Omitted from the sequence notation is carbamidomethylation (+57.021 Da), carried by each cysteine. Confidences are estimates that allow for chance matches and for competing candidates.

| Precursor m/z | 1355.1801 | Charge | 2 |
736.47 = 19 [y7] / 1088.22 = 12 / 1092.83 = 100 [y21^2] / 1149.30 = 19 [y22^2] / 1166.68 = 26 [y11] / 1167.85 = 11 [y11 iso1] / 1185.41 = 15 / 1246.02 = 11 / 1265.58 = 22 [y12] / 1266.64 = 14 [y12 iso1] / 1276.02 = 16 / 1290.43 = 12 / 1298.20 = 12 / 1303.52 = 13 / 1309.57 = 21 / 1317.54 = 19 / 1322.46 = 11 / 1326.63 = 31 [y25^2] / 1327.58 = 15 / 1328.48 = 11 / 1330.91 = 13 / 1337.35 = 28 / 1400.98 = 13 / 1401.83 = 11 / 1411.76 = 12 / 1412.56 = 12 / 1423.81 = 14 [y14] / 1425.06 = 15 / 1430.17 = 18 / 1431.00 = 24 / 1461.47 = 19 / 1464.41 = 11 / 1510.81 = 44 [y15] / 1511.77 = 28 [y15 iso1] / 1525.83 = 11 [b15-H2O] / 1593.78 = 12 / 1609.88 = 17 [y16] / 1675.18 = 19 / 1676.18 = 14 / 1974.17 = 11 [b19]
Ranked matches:
1. GLELIPSENFVSASVMEAVGSVMTNK	good
PTMs: none | Formula: C117H193N29O40S2 | Calculated monoisotopic mass: 2708.3401 Da | Mass error: +2.0 ppm | Share of listed intensity explained: 48% | Cleavages seen: 9 of 25 | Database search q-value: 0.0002 | Protein match: Serine hydroxymethyltransferase (shmt, Q8W4V3) | Residues: 82-107 | Species: Chlamydomonas reinhardtii

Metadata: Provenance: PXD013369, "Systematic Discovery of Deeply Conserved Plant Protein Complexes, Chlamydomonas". Source organism: Chlamydomonas reinhardtii. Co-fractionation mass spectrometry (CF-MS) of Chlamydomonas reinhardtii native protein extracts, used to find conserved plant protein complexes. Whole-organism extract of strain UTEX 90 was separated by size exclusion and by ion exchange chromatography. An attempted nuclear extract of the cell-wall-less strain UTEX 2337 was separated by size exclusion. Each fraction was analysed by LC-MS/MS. Conditions of this sample: run type: fraction series; strain: UTEX 2337 (cell wall-less); material: whole cells; extract: nuclear extract (CelLytic PN kit); method: size exclusion fractionation (BioSep-SEC-s4000), Orbitrap Fusion; fraction: 27. Digestion: trypsin. Low-resolution MS/MS; allow 0.5 m/z on fragment masses.